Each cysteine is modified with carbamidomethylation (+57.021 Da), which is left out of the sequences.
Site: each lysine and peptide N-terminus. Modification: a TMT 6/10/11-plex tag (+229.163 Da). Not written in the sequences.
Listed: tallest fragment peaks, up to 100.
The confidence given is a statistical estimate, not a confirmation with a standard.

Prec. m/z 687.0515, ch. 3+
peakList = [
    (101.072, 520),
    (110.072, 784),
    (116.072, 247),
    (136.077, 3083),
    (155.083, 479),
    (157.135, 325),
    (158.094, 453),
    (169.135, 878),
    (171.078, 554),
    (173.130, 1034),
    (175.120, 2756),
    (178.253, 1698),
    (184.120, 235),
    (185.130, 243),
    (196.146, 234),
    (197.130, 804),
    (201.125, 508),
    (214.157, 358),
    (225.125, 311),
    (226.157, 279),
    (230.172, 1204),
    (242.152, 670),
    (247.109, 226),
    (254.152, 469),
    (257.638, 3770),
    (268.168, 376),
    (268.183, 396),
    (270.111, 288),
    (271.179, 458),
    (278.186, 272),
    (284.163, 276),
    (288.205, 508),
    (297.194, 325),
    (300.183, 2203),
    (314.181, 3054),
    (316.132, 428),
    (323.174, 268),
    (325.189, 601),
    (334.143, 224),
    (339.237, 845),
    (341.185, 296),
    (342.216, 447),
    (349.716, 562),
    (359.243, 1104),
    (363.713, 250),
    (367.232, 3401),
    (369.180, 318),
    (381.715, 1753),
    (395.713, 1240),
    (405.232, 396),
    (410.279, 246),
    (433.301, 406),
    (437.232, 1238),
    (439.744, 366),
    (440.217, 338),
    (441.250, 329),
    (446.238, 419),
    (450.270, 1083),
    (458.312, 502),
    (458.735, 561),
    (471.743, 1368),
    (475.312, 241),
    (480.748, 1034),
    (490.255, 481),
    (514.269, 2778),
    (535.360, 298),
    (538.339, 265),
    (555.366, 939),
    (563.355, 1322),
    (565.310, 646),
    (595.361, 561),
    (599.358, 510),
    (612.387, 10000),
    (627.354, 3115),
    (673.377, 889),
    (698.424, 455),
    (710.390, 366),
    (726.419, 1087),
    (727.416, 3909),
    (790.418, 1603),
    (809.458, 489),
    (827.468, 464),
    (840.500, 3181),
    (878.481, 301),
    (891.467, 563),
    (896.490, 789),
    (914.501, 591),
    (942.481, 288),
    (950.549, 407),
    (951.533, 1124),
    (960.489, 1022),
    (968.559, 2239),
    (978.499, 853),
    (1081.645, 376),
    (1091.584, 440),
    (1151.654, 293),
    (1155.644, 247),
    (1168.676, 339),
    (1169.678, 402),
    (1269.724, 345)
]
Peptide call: HM[Oxidation]LYTSLQLDGPVALR, 99%
Monoisotopic mass: 2058.1135 Da
Mass error: +9.3 ppm
Protein match: 1-deoxy-D-xylulose-5-phosphate synthase (dxs, B8FQ45)
Species: Desulfitobacterium hafniense
Neutral mass: 2058.133 Da
Ions assigned:
y6 612.387
y7 727.416
b2²⁺ 257.638
b1 367.232
y8 840.500
b3 627.354
Y immonium 136.077
b3²⁺ 314.181
b2 514.269
y1 175.120
y9 968.559
b4 790.418
b3-CH4SO 563.355
b4²⁺ 395.713
b5-H2O²⁺ 437.232
cleaved tag 230.172
y9-NH3 951.533
y3 359.243
b4-CH4SO 726.419
b2-CH4SO 450.270
internal-SL-CO 173.130
b6-H2O²⁺ 480.748
b6-H2O 960.489
y5 555.366
internal-PV-CO 169.135
b6 978.499
a1 339.237
internal-PV 197.130
H immonium 110.072
internal-LQ 242.152
internal-GPVA 325.189
b6-CH4SO 914.501
b5 891.467
y6-NH3 595.361
Q immonium 101.072
a3 599.358
internal-SL 201.125
y2 288.205
y4 458.312
internal-GP 155.083
internal-GPV 254.152
b5-CH4SO 827.468
y2-NH3 271.179
y1-NH3 158.094
y3-NH3 342.216
b7 1091.584
b5²⁺ 446.238
y9-H2O 950.549
y11 isotope 1169.678
internal-PVA 268.168
y10 1081.645
y7-NH3 710.390
internal-LQ-CO 214.157
y12 1269.724
y11 1168.676
internal-AL-CO 157.135
internal-DGPV 369.180
y11-NH3 1151.654
internal-DGP 270.111
y5²⁺ 278.186
y5-NH3 538.339
b8-CH4SO 1155.644
internal-AL 185.130
b1²⁺ 184.120

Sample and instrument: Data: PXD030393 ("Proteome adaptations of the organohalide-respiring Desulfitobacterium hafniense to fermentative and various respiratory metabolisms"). Sampled organism(s): Desulfitobacterium hafniense DCB-2. Sample conditions: strain: DCB-2; material: cells; extract: OFF-Gel peptide fraction; fraction: 09. The protease here was trypsin. Data were collected with HCD fragmentation on Orbitrap Fusion Lumos.